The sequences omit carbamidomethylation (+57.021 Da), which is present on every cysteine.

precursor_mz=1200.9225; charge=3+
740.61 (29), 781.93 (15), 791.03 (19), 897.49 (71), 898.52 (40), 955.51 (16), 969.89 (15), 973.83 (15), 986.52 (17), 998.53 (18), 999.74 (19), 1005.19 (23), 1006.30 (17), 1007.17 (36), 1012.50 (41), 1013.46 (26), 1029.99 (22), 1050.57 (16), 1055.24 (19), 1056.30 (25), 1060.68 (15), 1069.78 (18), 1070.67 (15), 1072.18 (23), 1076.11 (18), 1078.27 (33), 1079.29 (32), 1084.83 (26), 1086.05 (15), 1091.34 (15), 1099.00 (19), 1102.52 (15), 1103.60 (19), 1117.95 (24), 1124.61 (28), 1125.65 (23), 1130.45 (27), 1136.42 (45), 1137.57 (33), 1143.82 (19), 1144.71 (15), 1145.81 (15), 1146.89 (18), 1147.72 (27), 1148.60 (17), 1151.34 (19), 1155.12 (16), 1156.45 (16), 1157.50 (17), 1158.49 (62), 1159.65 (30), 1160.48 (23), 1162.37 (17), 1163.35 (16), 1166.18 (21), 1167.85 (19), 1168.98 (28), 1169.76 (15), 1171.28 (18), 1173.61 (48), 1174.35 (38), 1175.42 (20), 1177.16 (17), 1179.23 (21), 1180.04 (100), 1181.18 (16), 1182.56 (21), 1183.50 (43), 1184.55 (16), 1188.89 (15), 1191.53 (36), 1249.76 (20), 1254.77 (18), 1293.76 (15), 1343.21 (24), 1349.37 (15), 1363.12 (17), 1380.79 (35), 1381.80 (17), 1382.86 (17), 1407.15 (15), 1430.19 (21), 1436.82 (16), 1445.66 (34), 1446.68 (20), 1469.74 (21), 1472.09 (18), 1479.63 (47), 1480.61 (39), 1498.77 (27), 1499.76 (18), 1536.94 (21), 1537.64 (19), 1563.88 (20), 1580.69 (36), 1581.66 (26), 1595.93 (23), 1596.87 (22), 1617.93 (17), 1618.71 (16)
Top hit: IVQTYHVNM[Oxidation]AGTNPYTTITPQEIN[Deamidated]GKWDHVR - likely
Precursor neutral mass: 3599.746 Da
Peaks accounted for: 897.49: y7+; 1173.61: b10+; 1479.63: y12+; 1012.50: y8+; 898.52: y7+ 13C; 1480.61: y12+ 13C; 1174.35: b21++; 1580.69: y13+; 1380.79: y24++; 1445.66: b13+; 1498.77: y26++; 1581.66: y13+ 13C; 1013.46: y8+ 13C; 1595.93: b28++; 1029.99: y17++; 1430.19: y25++; 1446.68: b13+ 13C; 955.51: b8+; 1102.52: b9+

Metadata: Taxonomy: Equus caballus. Digestion of the proteins employed trypsin. What were the spectra measured on? Orbitrap Fusion. Expect fragment mass errors of up to 0.5 m/z.